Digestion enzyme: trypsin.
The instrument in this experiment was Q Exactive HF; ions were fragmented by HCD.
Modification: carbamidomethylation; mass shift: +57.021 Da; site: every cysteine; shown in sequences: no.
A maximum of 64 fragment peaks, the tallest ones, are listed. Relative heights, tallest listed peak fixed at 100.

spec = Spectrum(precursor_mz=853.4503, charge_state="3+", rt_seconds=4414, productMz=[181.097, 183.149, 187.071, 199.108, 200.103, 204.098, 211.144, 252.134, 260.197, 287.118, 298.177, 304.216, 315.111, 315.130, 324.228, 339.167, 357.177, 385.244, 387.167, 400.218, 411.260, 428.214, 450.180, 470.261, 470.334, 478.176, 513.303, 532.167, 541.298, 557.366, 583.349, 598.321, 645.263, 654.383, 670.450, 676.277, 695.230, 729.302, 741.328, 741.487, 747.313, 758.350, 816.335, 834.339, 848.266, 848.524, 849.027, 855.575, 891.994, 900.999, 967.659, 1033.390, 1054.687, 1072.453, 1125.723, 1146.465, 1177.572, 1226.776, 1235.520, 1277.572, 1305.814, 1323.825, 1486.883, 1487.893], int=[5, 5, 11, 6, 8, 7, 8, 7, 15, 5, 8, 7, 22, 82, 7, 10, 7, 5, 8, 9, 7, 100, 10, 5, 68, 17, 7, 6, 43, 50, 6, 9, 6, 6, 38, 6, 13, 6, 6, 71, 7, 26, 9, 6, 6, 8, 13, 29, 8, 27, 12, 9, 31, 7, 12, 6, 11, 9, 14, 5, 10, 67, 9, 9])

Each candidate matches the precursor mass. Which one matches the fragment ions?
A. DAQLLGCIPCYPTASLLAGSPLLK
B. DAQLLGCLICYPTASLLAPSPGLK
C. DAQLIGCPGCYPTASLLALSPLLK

Best fit: C
The matched b and y ions number 10 for A, 8 for B and 20 for C.

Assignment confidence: high
Annotated peaks:
181.10  internal-PT-H2O
183.15  internal-PL-CO
187.07  b2
199.11  internal-PT
200.10  internal-AQ
211.14  internal-PL
260.20  y2
298.18  internal-LSP
315.11  internal-GCP
315.13  b3
324.23  internal-PLL
357.18  internal-PTAS
385.24  internal-ASLL
400.22  a4
411.26  internal-LSPL
428.21  b4
470.26  internal-PTASL
470.33  y4
478.18  internal-PGCY
513.30  a5
541.30  b5
557.37  y5
583.35  internal-PTASLL
598.32  b6
670.45  y6
676.28  internal-PGCYPT
741.33  b7-NH3
741.49  y7
758.35  b7
891.99  y17-H2O 2+
901.00  y17 2+
967.66  y9
1054.69  y10
1072.45  b10
1125.72  y11
1226.78  y12
1235.52  b11
1305.81  y13-H2O
1323.83  y13
1486.88  y14
1487.89  y14 M+1